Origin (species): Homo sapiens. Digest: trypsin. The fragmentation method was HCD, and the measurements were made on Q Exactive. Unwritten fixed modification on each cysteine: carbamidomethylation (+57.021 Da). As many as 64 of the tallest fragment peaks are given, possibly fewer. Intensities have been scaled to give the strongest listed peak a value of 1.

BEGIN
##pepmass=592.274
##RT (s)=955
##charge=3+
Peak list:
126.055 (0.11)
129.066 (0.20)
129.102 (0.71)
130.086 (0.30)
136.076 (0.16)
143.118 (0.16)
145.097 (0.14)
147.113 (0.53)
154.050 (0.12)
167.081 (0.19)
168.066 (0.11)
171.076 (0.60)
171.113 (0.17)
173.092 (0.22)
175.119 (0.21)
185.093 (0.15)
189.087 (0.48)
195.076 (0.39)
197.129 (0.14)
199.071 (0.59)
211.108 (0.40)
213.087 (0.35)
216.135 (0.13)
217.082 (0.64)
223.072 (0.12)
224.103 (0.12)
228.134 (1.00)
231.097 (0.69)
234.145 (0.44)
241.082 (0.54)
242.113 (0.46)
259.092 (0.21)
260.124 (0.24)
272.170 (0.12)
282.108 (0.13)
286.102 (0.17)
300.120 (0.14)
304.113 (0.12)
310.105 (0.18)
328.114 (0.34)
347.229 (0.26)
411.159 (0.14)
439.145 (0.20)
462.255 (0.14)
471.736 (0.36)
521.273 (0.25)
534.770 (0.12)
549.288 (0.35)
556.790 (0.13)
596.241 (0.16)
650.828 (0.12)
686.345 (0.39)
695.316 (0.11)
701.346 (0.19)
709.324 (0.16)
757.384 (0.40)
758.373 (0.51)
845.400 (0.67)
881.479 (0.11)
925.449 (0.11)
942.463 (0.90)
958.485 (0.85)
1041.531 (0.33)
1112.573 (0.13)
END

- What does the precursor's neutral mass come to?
  1773.800 Da [(m/z − 1.00728) × 3].

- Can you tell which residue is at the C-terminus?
  Lysine, written K.

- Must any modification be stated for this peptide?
  No.

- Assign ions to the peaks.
  228.134 [int(AVG)] | 942.463 [y9] | 129.102 [y1-18] | 231.097 [a2] | 241.082 [b2-18] | 147.113 [y1] | 242.113 [int(STA-18)] | 234.145 [y2] | 757.384 [y7] | 686.345 [y6] | 471.736 [y9(2+)] | 549.288 [y5] | 328.114 [b3-18] | 1041.531 [y10] | 130.086 [y1-17] | 347.229 [y3] | 521.273 [y10(2+)] | 260.124 [int(STA)] | 259.092 [b2] | 286.102 [int(SES-18)] | 411.159 [int(AHSD)] | 462.255 [y4] | 216.135 [y2-18] | 1112.573 [y11] | 556.790 [y11(2+)] | 304.113 [int(SES)] | 650.828 [y13(2+)]

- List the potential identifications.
  EESESTAVGQAHSDISK
Estimated confidence: 0.99

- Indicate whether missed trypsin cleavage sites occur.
  No, none.

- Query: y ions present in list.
  y1, y2, y3, y4, y5, y6, y7, y9, y10, y11 and y13.